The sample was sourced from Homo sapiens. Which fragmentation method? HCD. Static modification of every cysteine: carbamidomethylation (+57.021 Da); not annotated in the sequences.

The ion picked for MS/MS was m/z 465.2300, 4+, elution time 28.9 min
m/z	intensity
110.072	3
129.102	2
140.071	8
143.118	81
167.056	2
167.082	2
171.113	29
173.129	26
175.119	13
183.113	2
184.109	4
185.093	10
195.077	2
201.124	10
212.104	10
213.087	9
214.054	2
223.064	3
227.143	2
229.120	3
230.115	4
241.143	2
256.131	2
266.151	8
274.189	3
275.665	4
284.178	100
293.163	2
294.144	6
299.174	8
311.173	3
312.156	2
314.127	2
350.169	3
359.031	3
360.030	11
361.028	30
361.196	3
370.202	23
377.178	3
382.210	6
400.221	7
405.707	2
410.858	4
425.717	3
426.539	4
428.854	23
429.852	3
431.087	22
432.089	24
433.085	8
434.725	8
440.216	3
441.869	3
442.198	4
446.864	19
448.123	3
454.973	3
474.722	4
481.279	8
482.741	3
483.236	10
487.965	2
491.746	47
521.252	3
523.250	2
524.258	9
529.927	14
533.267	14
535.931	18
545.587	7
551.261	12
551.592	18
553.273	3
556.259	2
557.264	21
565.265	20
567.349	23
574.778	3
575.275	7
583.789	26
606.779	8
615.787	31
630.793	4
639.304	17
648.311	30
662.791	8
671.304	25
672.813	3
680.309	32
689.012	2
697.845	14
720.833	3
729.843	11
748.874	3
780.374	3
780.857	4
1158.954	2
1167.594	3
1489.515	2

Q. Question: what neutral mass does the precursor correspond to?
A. The m/z less the proton mass (1.00728), all multiplied by 4, is 1856.891 Da.

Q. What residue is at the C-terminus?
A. Residue: arginine (R).

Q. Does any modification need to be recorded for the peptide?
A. Yes, this peptide carries oxidation on M8.

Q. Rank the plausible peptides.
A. AVQTVETM(+15.99)NEGDHRVR
Confidence in the match: secure

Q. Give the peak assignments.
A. 110.072: imm. H | 143.118: a(2)+ | 171.113: b(2)+ | 173.129: int TV-CO | 175.119: y(1)+ | 183.113: int TV-H2O | 201.124: int TV | 212.104: int QT-H2O | 229.120: int VE | 230.115: int QT | 274.189: y(2)+ | 275.665: y(4)-NH3++ | 284.178: y(4)++ | 299.174: b(3)+ | 361.196: y(6)-H2O++ | 370.202: y(6)++ | 377.178: y(9)+++ | 382.210: b(4)-H2O+ | 400.221: b(4)+ | 410.858: y(10)+++ | 425.717: y(7)-H2O++ | 434.725: y(7)++ | 481.279: b(5)-H2O+ | 482.741: y(8)-H2O++ | 483.236: y(8)-NH3++ | 491.746: y(8)++ | 533.267: y(9)-CH4SO++ | 556.259: y(9)-H2O++ | 565.265: y(9)++ | 567.349: y(4)+ | 583.789: y(10)-CH4SO++ | 606.779: y(10)-H2O++ | 615.787: y(10)++ | 648.311: y(11)-CH4SO++ | 671.304: y(11)-H2O++ | 680.309: y(11)++ | 697.845: y(12)-CH4SO++ | 720.833: y(12)-H2O++ | 729.843: y(12)++ | 780.374: y(13)++

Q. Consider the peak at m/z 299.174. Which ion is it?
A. Identity of m/z 299.174: b(3)+ - the first 3 residues (AVQ), charge 1+.

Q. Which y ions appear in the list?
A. y1, y2, y4, y6, y7, y8, y9, y10, y11, y12 and y13.

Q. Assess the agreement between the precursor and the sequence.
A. m/z (calc) = 465.2273; error = +5.9 ppm.